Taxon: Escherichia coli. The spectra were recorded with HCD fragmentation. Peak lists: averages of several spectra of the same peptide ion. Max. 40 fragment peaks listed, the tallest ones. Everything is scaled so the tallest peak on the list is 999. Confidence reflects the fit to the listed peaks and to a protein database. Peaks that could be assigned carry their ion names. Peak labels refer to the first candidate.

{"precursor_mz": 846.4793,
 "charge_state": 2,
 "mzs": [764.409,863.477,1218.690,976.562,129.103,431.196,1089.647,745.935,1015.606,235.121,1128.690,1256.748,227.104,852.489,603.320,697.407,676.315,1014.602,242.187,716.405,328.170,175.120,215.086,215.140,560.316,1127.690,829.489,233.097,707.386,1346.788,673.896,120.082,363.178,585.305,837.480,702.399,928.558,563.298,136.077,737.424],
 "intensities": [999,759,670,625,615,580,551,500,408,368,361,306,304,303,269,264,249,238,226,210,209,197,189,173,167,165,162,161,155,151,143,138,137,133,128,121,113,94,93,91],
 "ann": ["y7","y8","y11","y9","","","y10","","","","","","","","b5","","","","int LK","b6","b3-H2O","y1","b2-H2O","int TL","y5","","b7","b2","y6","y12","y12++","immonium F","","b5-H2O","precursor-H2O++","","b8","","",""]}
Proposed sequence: MTLKELLVGFGTQVR
Conf.: 99%
Modifications: none
Calculated monoisotopic mass: 1690.9440 Da
Bond coverage: 10 of 14
Source protein: NADH-quinone oxidoreductase subunit I (nuoI, P0AFD6)
Protein's organism: Escherichia coli
Order not fixed by the main ion series: M1-T2, G11-V14